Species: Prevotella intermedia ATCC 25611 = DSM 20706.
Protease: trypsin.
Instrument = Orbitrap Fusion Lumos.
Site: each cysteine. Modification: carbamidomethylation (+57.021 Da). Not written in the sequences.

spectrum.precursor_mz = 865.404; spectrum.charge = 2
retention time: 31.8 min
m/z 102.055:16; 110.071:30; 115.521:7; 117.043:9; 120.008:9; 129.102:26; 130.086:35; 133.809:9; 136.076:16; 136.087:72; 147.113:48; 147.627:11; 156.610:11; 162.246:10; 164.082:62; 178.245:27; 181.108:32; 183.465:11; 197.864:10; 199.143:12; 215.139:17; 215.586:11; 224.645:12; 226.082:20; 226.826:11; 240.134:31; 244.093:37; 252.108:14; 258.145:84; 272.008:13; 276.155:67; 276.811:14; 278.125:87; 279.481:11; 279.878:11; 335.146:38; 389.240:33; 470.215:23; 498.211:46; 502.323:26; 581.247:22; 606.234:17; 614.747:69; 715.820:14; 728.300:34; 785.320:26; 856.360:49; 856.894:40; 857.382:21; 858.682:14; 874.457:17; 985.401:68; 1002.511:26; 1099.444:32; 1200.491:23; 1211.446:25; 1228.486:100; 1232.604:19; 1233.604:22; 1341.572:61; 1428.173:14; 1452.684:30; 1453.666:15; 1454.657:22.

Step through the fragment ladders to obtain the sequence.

Precursor neutral mass is 1728.793 Da (m/z 865.404, charge state 2+).

The y series is read from the C-terminus and starts from water plus a proton (19.018):
y1 147.113: +128.095 = K
y2 276.155: +129.042 = E
y3 389.240: +113.085 = L/I
y4 502.323: +113.083 = L/I
y? 874.457: +372.134 = an open gap
y? 1002.511: +128.054 = possibly Q, or A + G
y? 1232.604: +230.093 = possibly E + T, or M + V
y? 1452.684: +220.080 = possibly G + Y
Between the last y ion and the whole peptide (MH+): 277.12 = possibly N + Y

b series, N-terminal residue first, counted from a proton (1.007):
b1 164.082: +163.075 = a mass that would fit Y
b2 278.125: +114.043 = N
b3 335.146: +57.021 = G
b4 498.211: +163.065 = Y
b6 728.300: +230.089 = possibly E + T, or M + V
b7 785.320: +57.020 = G
b8 856.360: +71.040 = A
b9 985.401: +129.041 = E
b10 1099.444: +114.043 = N
b11 1228.486: +129.042 = E
b12 1341.572: +113.086 = L/I
b13 1454.657: +113.085 = L/I
Difference between MH+ less water and the last b ion: 257.13 = possibly A + W, or E + K, or R + T

The steps fix <gap 163.075>NGY<gap 230.089>GAENELLEK, where a mass stands for residues that they leave open. Leu and Ile weigh the same, so both are written L.

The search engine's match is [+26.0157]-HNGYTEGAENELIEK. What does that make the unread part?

163.075: [+26.0157]-H, 163.075 by calculation
230.089: TE, 230.090 by calculation
Calculated mass 1728.795 Da; observed 1728.793 Da.

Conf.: very likely, 85%
Marked peaks: 102.055: Imm-E; 110.071: Imm-H; 129.102: y1-H2O; 130.086: y1-NH3; 136.076: Imm-Y; 136.087: a1; 147.113: y1; 164.082: b1; 226.082: internal-EN-H2O; 244.093: internal-EN; 258.145: y2-H2O; 276.155: y2; 278.125: b2; 335.146: b3; 389.240: y3; 470.215: a4; 498.211: b4; 502.323: y4; 581.247: b5-H2O; 606.234: b11-NH3(2+); 614.747: b11(2+); 728.300: b6; 785.320: b7; 856.360: b8; 856.894: prec-NH3(2+); 874.457: y7; 985.401: b9; 1002.511: y9; 1099.444: b10; 1200.491: a11; 1228.486: b11; 1232.604: y11; 1233.604: y11 13C; 1341.572: b12; 1452.684: y13; 1454.657: b13